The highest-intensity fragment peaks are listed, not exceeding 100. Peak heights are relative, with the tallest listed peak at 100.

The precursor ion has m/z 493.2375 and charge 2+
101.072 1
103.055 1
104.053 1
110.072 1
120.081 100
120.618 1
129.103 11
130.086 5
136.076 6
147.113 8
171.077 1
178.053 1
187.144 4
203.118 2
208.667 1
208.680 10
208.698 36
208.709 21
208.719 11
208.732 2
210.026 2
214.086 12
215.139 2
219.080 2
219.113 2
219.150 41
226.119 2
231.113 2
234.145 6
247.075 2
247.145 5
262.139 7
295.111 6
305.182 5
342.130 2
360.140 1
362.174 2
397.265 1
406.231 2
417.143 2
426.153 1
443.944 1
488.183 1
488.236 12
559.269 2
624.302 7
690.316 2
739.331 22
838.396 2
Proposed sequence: FVDMSTASK
Certainty: 99%
PTMs: none
Formula: C42H68N10O15S
Mass error: +1.8 ppm
Cleavages seen: 7 of 8
Measured neutral mass: 984.460 Da
Fragment ions: 104.05: Imm-M | 120.08: Imm-F | 129.10: y(1)-18 | 130.09: y(1)-17 | 147.11: y(1) | 219.08: internal MS | 219.15: a(2) | 234.15: y(2) | 247.08: internal DM | 247.15: b(2) | 305.18: y(3) | 362.17: b(3) | 406.23: y(4) | 624.30: y(6) | 739.33: y(7) | 838.40: y(8)

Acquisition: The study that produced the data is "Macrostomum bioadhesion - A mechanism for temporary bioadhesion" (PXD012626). The sample analysed here came from Macrostomum lignano. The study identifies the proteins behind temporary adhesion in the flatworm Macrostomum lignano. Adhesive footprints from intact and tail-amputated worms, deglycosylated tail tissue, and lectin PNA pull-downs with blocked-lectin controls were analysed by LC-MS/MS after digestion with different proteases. Conditions of this sample: strain: DV1; material: tail tissue; extract: deglycosylated. Proteins were cut into peptides with trypsin. Fragmentation was carried out by HCD, with Q Exactive as the instrument.